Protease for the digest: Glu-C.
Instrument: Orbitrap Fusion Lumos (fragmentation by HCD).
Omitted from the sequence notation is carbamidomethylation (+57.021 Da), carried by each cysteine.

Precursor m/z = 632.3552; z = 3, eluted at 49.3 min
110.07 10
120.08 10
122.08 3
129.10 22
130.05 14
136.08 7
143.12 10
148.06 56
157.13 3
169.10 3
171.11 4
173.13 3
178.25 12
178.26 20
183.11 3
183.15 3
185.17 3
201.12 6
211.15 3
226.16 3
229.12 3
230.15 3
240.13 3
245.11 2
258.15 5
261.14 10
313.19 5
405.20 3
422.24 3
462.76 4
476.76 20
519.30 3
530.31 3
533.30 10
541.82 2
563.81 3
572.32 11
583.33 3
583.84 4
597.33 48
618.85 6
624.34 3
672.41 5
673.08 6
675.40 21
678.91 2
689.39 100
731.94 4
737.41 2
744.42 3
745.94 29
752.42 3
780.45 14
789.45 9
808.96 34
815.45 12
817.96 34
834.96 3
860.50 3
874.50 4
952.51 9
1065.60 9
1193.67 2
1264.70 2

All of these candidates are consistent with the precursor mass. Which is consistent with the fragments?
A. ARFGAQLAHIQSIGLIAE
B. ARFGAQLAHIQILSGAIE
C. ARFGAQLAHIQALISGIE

Answer: C (ARFGAQLAHIQALISGIE). Matched ions (b and y): 11 for A, 13 for B and 17 for C.

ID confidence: 99%
Identified fragments:
y1: 148.06
y2: 261.14
y4: 405.20
b7: 744.42
b8: 815.45
b9: 952.51
b9(2+): 476.76
b10: 1065.60
b10(2+): 533.30
b11: 1193.67
b11(2+): 597.33
b12: 1264.70
b13(2+): 689.39
b14(2+): 745.94
b15(2+): 789.45
b16(2+): 817.96
b17(2+): 874.50
y1-H2O: 130.05
y15-NH3(2+): 752.42
b12-NH3(2+): 624.34
b15-H2O(2+): 780.45
b16-H2O(2+): 808.96
internal GI-CO: 143.12
internal GI: 171.11
internal IS-CO: 173.13
internal IS-H2O: 183.11
internal IS: 201.12
internal ISG-H2O: 240.13
internal ISG: 258.15
internal AQL: 313.19
immonium H: 110.07
immonium F: 120.08